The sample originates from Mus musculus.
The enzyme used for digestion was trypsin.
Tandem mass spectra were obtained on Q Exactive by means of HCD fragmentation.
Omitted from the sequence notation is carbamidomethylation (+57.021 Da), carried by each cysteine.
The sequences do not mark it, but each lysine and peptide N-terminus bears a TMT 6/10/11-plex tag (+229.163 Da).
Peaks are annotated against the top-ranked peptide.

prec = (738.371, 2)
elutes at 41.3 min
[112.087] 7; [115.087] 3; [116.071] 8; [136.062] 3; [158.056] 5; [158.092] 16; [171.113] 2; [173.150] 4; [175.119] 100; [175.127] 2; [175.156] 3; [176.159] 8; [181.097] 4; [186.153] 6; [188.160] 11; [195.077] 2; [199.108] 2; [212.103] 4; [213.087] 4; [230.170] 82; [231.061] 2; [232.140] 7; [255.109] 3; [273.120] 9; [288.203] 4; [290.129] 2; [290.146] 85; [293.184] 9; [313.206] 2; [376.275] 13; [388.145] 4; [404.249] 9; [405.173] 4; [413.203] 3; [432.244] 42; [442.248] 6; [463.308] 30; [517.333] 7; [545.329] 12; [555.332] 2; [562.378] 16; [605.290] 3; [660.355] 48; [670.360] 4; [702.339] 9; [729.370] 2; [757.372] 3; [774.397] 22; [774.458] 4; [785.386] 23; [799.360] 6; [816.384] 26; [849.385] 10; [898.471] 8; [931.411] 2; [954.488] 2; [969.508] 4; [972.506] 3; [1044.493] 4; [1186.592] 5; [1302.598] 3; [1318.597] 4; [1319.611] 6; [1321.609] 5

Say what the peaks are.
y1+ at 175.119 | y2+ at 290.146 | y3+ at 405.173 | y5+ at 605.290 | y6+ at 702.339 | y7+ at 816.384 | y8+ at 931.411 | y9+ at 1044.493 | b1+ at 432.244 | b2+ at 545.329 | b3+ at 660.355 | b4+ at 774.397 | b6+ at 972.506 | b8+ at 1186.592 | y1-NH3+ at 158.092 | y2-NH3+ at 273.120 | y3-NH3+ at 388.145 | y7-NH3+ at 799.360 | b4-NH3+ at 757.372 | b6-H2O+ at 954.488 | a1+ at 404.249 | a2+ at 517.333 | p-H2O++ at 729.370 | PT-CO internal at 171.113 | PT-H2O internal at 181.097 | PT internal at 199.108 | NP internal at 212.103 | DD internal at 231.061 | PTVD internal at 413.203 | Imm-R-NH3 at 112.087 | intact tag at 230.170

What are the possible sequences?
W[Oxidation]IDNPTVDDR (highly likely)

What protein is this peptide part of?
Vinculin (Vcl, Q64727), residues 503 to 512.